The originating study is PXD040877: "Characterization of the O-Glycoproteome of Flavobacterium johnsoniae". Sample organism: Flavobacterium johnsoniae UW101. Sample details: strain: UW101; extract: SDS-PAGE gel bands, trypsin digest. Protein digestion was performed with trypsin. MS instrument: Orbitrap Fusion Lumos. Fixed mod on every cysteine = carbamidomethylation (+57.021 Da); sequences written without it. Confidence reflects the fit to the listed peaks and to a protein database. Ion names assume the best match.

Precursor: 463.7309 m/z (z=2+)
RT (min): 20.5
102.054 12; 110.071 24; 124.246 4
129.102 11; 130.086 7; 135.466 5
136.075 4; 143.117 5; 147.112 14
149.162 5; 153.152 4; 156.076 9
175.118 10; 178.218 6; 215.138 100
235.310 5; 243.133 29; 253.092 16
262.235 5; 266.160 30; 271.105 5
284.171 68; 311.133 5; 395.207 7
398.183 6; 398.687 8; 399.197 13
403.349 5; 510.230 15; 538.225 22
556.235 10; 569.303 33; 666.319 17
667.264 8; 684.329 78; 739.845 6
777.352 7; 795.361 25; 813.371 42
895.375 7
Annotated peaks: 147.112 is y1 +K | 284.171 is y2 +H | 399.197 is y3 +D | 569.303 is y5 +GI | 684.329 is y6 +D | 813.371 is y7 +E | 243.133 is b2 +LE | 129.102 is y1-H2O | 130.086 is y1-NH3 | 266.160 is y2-H2O | 666.319 is y6-H2O | 795.361 is y7-H2O | 398.183 is y7-H2O^2 | 215.138 is a2 | 253.092 is int. DH | 102.054 is imm E | 110.071 is imm H
Rank 1: LEDGIDHK
Chance of being right: 99%
Modifications: none
Molecular formula: C39H63N11O15
Calculated monoisotopic mass: 925.4505 Da
Share of listed intensity explained: 76%
Cleavages seen: 6 of 7
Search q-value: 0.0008
Protein match: KAP P-loop domain protein (Fjoh_2126, A5FI21)
Position in protein: 746-753
Organism: Flavobacterium johnsoniae
Measured neutral mass: 925.447 Da
Order taken from the database: G4-I5